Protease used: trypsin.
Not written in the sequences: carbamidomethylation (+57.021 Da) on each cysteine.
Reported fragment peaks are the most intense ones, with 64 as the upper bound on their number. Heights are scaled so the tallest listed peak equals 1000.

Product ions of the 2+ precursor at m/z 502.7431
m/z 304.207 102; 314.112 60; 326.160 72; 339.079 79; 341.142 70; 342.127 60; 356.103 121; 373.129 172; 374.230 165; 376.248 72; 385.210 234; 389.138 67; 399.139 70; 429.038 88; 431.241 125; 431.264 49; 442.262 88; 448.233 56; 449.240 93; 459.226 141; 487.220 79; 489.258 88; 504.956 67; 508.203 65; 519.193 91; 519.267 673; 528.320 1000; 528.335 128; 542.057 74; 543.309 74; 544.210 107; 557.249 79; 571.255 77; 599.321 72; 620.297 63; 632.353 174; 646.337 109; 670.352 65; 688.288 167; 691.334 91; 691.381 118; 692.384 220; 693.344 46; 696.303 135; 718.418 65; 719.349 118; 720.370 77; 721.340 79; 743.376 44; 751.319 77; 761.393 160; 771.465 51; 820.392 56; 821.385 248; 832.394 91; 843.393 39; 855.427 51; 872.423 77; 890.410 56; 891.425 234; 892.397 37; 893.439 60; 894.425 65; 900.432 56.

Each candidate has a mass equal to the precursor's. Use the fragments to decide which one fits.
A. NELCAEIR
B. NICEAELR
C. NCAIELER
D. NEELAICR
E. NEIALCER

The answer is D, NEELAICR.

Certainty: 99%
Fragment assignments:
356.103	b3-NH3+
373.129	b3+
448.233	y3+
519.267	y4+
557.249	b5+
632.353	y5+
743.376	y6-H2O+
761.393	y6+
872.423	y7-H2O+